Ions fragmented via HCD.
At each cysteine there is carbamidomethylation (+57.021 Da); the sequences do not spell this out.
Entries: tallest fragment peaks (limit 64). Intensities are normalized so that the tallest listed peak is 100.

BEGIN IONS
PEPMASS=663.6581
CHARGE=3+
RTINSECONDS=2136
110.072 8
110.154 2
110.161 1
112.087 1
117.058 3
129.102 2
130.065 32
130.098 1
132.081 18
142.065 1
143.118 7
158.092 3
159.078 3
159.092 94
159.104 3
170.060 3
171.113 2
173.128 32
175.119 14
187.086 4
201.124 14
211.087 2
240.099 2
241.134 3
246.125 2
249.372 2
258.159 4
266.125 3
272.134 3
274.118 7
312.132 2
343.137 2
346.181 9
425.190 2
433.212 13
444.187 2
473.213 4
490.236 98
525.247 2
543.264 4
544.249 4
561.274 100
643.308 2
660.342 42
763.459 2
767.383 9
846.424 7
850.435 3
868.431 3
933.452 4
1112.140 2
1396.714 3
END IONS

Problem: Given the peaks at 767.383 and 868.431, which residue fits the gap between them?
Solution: The distance between the peaks is 101.048, which fits the residue mass of threonine (T), 101.048.

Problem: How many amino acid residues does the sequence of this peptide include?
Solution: Number of residues: 19.

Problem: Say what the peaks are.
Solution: y6 561.274, y5 490.236, Imm-W 159.092, y7 660.342, a2 173.128, y1 175.119, b2 201.124, y4 433.212, b7 767.383, y3 346.181, Imm-H 110.072, y8 846.424, SW internal 274.118, VA-CO internal 143.118, y6-NH3 544.249, y9 933.452, y5-NH3 473.213, y6-H2O 543.264, b8 868.431, y1-NH3 158.092, b8-H2O 850.435, HQ internal 266.125, y2-NH3 272.134, SW-CO internal 246.125, y7-NH3 643.308, VA internal 171.113, Imm-R-NH3 112.087

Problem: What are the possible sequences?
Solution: TVMVHQATTSSWVAGSGNR (almost certain, 99%)

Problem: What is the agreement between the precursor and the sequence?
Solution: Taking 663.6584 as the calculated m/z, the error equals -0.5 ppm.

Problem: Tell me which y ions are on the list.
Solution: y1, y3, y4, y5, y6, y7, y8 and y9.

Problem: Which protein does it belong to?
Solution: Sushi domain-containing protein 6 (SUSD6, Q92537), residues 249 to 267.